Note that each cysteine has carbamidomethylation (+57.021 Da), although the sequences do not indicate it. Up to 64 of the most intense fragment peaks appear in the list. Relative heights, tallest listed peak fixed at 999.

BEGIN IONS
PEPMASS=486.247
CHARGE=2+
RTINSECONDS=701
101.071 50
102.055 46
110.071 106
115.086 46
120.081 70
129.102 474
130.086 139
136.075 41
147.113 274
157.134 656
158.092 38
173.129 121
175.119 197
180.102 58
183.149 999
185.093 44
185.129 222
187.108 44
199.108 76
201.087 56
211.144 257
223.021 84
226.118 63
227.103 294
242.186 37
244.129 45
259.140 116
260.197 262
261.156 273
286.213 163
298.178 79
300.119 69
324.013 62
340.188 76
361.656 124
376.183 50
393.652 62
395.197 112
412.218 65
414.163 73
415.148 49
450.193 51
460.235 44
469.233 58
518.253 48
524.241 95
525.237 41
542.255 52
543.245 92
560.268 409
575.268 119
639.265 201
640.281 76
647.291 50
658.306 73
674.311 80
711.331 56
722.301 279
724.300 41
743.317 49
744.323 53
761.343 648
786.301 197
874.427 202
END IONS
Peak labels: 147.11 = y1+ +K, 261.16 = y2+ +N, 376.18 = y3+ +D, 560.27 = y5+ +PS, 674.31 = y6+ +N, 761.34 = y7+ +S, 874.43 = y8+ +I, 211.14 = b2+ +PI, 298.18 = b3+ +S, 412.22 = b4+ +N, 711.33 = b7+ +PSD, 129.10 = y1-H2O+, 130.09 = y1-NH3+, 244.13 = y2-NH3+, 542.26 = y5-H2O+, 543.25 = y5-NH3+, 744.32 = y7-NH3+, 183.15 = a2+, 185.09 = int PS, 300.12 = int PSD, 414.16 = int NPSD
Peptide: PISNPSDNK
Match confidence: 0.90
Explained intensity: 48%
Cleavages seen: 7 of 8
From protein: Trans-Golgi network integral membrane protein 2 (TGOLN2, O43493)
Location: 265-273
Organism: Homo sapiens

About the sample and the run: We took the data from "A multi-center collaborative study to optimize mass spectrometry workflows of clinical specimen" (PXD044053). The origin of the sample is Homo sapiens. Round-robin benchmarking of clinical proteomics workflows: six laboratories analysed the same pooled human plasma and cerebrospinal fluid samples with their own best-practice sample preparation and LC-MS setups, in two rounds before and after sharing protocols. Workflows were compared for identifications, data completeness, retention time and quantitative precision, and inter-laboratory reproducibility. The protease used was trypsin. Spectra were acquired by HCD fragmentation.